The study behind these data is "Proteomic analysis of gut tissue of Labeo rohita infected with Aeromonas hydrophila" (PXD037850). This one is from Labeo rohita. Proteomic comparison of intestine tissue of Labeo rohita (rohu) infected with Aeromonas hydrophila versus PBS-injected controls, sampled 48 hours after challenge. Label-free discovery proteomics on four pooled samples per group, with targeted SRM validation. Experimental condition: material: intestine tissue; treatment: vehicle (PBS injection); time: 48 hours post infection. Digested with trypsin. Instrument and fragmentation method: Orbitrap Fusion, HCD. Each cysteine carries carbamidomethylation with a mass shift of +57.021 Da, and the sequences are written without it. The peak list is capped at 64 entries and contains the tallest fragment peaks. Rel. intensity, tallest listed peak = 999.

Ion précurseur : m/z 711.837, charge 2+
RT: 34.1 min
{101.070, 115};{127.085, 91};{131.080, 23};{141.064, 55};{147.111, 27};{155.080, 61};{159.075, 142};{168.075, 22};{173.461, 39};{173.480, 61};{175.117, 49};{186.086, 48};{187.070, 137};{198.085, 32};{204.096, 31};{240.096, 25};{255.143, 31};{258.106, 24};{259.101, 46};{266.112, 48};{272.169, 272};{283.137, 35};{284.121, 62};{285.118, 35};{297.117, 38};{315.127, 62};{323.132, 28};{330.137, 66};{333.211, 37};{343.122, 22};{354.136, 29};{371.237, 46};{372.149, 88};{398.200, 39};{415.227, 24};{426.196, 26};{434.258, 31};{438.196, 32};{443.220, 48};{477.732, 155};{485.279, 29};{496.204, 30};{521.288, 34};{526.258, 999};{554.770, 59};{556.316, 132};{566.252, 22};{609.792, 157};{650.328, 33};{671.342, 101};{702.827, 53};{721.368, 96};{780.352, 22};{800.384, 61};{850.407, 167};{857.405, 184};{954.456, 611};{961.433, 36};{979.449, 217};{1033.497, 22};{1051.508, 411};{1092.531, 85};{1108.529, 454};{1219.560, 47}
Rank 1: GEQGPPGEDANVPR
Confidence: 0.99
Formula: C58H91N19O23
Theoretical neutral mass: 1421.6535 Da
Bond coverage: 12 of 13
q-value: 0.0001
Neutral mass: 1421.659 Da
Order taken from the database: G1-E2
Interpreted peaks:
  526.258 y10 2+
  954.456 y9
  1108.529 y11
  1051.508 y10
  272.169 y2
  857.405 y8
  609.792 y12-H2O 2+
  477.732 y9 2+
  159.075 a2
  187.070 b2
  556.316 y5
  101.070 imm. Q
  671.342 y6
  127.085 internal GP-CO
  372.149 b4
  284.121 internal PGE
  315.127 b3
  800.384 y7
  155.080 internal GP
  554.770 y11 2+
  702.827 prec-H2O 2+
  175.117 y1
  266.112 internal PGE-H2O
  186.086 internal QG
  1219.560 y12-NH3
  371.237 y3
  297.117 b3-H2O
  283.137 internal QGP
  255.143 y2-NH3
  496.204 internal PPGED
  354.136 b4-H2O
  485.279 y4
  240.096 internal EQ-H2O
  258.106 internal EQ
  1033.497 y10-H2O
  566.252 b6